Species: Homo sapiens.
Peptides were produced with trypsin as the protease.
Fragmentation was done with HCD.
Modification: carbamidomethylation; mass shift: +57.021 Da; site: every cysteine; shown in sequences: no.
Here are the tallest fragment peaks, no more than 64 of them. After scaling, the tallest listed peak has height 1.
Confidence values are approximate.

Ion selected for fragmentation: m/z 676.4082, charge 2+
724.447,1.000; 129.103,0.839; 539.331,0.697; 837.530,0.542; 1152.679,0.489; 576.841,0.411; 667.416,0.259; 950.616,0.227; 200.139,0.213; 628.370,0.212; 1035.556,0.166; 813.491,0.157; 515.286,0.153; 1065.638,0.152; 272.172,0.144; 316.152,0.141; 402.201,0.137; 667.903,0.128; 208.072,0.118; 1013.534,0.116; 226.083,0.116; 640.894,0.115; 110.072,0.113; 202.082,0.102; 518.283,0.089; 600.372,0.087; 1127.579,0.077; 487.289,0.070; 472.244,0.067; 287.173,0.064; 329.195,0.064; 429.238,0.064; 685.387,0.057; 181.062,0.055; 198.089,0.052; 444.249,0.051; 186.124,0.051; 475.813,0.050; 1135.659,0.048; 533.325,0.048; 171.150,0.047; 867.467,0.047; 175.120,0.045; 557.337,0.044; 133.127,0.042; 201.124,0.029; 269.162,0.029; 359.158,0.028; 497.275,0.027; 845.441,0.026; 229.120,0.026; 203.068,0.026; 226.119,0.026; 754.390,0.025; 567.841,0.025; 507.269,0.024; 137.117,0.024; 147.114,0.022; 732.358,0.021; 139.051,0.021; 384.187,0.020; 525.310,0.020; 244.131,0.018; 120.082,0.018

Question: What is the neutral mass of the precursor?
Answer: 1350.802 Da = 2 × (m/z − 1.00728).

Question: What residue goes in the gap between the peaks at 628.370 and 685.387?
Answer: A residue mass of 57.021, that of glycine (G), matches the observed gap of 57.017.

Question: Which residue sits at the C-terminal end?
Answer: R, arginine.

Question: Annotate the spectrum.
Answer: 175.120 y1; 272.172 y2; 329.195 y3; 539.331 y5; 667.416 y6; 724.447 y7; 837.530 y8; 950.616 y9; 475.813 y9^2+; 1065.638 y10; 533.325 y10^2+; 1152.679 y11; 576.841 y11^2+; 640.894 y12^2+; 200.139 b2; 287.173 b3; 402.201 b4; 515.286 b5; 628.370 b6; 685.387 b7; 813.491 b8; 1135.659 y11-17; 567.841 y11-18^2+; 269.162 b3-18; 384.187 b4-18; 497.275 b5-18; 487.289 a5; 600.372 a6; 667.903 parent-17^2+; 186.124 internal-GK; 201.124 internal-DL-28; 203.068 internal-SD; 229.120 internal-DL; 316.152 internal-SDL; 429.238 internal-SDLL; 444.249 internal-KSDL

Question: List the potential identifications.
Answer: AKSDLLGKPLGPR, 99%

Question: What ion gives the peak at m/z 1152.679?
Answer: The ion y11 accounts for m/z 1152.679: the last 11 residues (SDLLGKPLGPR), charge 1+.

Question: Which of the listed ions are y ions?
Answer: y1, y2, y3, y5, y6, y7, y8, y9, y10, y11 and y12.

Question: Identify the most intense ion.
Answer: Ion y7 is the peak at m/z 724.447: the last 7 residues (GKPLGPR), charge 1+.